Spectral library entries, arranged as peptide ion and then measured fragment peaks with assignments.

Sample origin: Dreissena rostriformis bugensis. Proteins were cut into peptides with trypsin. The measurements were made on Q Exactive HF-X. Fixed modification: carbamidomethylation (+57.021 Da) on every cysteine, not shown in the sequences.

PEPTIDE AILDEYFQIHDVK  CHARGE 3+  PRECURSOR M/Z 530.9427
101.071 6 imm(Q)
102.055 4 imm(E)
104.053 3
106.051 2
110.071 10 imm(H)
120.081 26 imm(F)
129.066 4
129.102 17 y1-H2O
130.086 7 y1-NH3
136.076 26 imm(Y)
143.118 3
147.113 20 y1
156.077 8
157.133 100 a2
159.091 3
171.113 9
173.129 4
175.119 8
178.053 5
183.113 8
183.149 6
185.128 28 b2
187.144 4
196.145 4
197.129 7
199.181 5
201.124 15 internal-LD-CO
210.025 6
211.144 4
213.588 5
214.155 9 internal-QI-CO
217.082 9 internal-DE-CO
217.134 5
228.135 4
228.171 3 y2-H2O
229.118 25 internal-LD
233.165 9
242.149 3 internal-QI
245.077 19 internal-DE
246.181 23 y2
247.108 3
251.103 5
251.151 3 internal-IH
253.093 13 internal-HD
261.159 4
265.118 6 internal-EY-CO
270.182 4
273.160 4
276.134 7 internal-FQ
283.145 6
284.196 3
286.138 3
293.113 3 internal-EY
301.517 4
318.181 27
322.188 4
334.149 3
352.163 6 internal-HDV
358.160 18 internal-LDE
360.229 5
361.208 11 y3
366.177 6 internal-IHD
397.226 2
403.270 6
408.140 9 internal-DEY
410.232 4
410.295 4
431.264 4
439.198 4 internal-YFQ
475.241 4
477.209 5
493.230 3
498.267 25 y4
525.280 3
525.779 4
555.208 4 internal-DEYF
581.287 3 y9-NH3^2
581.790 4 y9-NH3^2+i
609.318 2
611.349 14 y5
637.834 2
641.306 6
642.318 3
647.305 3 y10^2
704.368 2
713.362 3
721.392 3 y6-H2O
722.383 8 y6-NH3
739.409 13 y6
740.393 6
745.867 2
818.447 6
851.434 6
886.477 20 y7
915.387 2
933.419 5
1048.436 4
1049.555 9
1050.545 4
1293.597 3
ID confidence: 99%

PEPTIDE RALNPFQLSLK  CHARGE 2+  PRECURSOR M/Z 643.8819
101.071 14 imm(Q)
102.056 6
104.053 8
110.072 41
120.081 23 imm(F)
129.102 71 y1-H2O
130.087 34 y1-NH3
136.076 100
141.102 7
147.113 52 y1
153.102 37
159.092 9
169.097 9
173.129 11
175.120 40
183.150 7
185.129 9
187.109 7
191.118 6
201.106 38
201.124 8
210.026 6
211.145 6
215.140 7
219.114 9
226.120 8
228.137 6
229.100 37
240.135 8
242.151 7
243.110 10
244.167 7
246.125 8
249.160 44
253.093 12
260.197 24 y2
262.086 13
276.666 17 b5^2
277.160 6
283.145 6
299.175 6
300.138 40
304.131 13
311.172 7
317.220 6
336.201 12
347.190 6
347.231 18 y3
350.199 13 b6^2
361.152 12
373.184 10 internal-PFQ
385.222 7
414.231 9 b7^2
455.274 43 b4
460.316 8 y4
470.773 7 b8^2
528.250 7
529.270 8
545.279 9
574.322 7
580.346 10
582.295 6
583.273 6
593.345 10
600.303 10
626.360 8
634.320 16
634.877 7 prec-H2O^2
635.369 10 prec-NH3^2
658.324 8
671.402 8 a6
699.394 31 b6
703.368 9
730.399 8
747.400 8
774.404 11
786.415 5
787.420 23
799.458 8 a7
827.452 45 b7
875.449 29
877.437 13
884.455 6
900.509 11
901.512 14
912.544 20 a8
913.558 8
940.542 11 b8
988.530 12
999.573 13 a9
1009.551 17 b9-H2O
1027.567 26 b9
1059.572 30
1112.659 20 y10-H2O
1113.647 13
1130.613 11
1131.605 12
1140.640 14 b10
1158.680 6
1190.613 11
ID confidence: 99%